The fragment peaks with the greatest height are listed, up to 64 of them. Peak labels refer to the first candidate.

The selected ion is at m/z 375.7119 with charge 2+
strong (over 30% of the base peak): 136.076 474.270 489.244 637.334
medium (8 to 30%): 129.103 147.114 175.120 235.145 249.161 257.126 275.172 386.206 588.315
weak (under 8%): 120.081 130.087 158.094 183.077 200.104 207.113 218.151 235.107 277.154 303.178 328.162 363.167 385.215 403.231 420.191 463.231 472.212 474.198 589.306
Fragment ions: 147.114 is y1 +K, 218.151 is y2 +A, 275.172 is y3 +G, 403.231 is y4 +Q, 474.270 is y5 +A, 637.334 is y6 +Y, 277.154 is b2 +IY, 129.103 is y1-18, 130.087 is y1-17, 386.206 is y4-17, 249.161 is a2, 200.104 is internal-AQ, 207.113 is internal-YA-28, 235.107 is internal-YA, 257.126 is internal-AQG, 328.162 is internal-AQGA, 363.167 is internal-YAQ, 420.191 is internal-YAQG, 136.076 is immonium Y
Interpretation: IYAQGAK
Confidence in the match: secure
Elemental formula: C34H55N9O10
Mass error: +2.7 ppm
Explained intensity: 72%
Bond coverage: 6 of 6
Precursor neutral mass: 749.409 Da
Residues the ladder does not order: none

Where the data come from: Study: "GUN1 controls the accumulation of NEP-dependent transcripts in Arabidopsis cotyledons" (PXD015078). The sample was sourced from Arabidopsis thaliana. Sample details: strain: Col-0; genotype: wild type; material: seedlings (cotyledons); treatment: none (no lincomycin); time: 6 days after sowing; extract: soluble protein fraction. Cleaved with trypsin. The data come from Q Exactive.